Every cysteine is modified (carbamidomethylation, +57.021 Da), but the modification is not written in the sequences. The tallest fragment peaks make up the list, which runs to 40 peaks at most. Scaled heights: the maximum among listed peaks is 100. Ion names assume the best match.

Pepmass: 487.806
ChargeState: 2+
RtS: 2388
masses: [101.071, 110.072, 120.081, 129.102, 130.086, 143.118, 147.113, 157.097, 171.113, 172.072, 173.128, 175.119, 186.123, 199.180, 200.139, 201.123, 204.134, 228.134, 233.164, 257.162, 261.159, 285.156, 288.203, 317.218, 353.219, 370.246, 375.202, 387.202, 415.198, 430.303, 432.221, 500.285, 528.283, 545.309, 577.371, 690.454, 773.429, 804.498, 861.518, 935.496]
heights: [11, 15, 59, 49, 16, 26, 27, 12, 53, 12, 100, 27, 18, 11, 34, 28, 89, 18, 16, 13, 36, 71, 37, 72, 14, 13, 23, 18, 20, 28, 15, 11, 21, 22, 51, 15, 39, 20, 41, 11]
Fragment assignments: 147.113 [y1 +K] | 204.134 [y2 +G] | 317.218 [y3 +I] | 430.303 [y4 +I] | 577.371 [y5 +F] | 690.454 [y6 +I] | 804.498 [y7 +N] | 861.518 [y8 +G] | 171.113 [b2 +LG] | 285.156 [b3 +N] | 545.309 [b5 +IF] | 129.102 [y1-H2O] | 130.086 [y1-NH3] | 186.123 [y2-H2O] | 528.283 [b5-NH3] | 143.118 [a2] | 257.162 [a3] | 172.072 [int GN] | 200.139 [int NI-CO] | 228.134 [int NI] | 233.164 [int IF-CO] | 261.159 [int IF] | 375.202 [int NIF] | 432.221 [int GNIF] | 120.081 [F immonium]
Call: LGNIFIIGK 99%
Formula: C47H79N11O11 | Monoisotopic mass: 973.5961 Da | Matched intensity: 70% | Bond coverage: 8 of 8 | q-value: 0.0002 | Stretches of unproven order: none

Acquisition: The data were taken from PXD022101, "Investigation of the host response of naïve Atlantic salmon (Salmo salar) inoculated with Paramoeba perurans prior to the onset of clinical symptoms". The sample material stems from Salmo salar. Sample details: material: blood serum. Cleaved with trypsin. Run on Q Exactive, fragmented with HCD.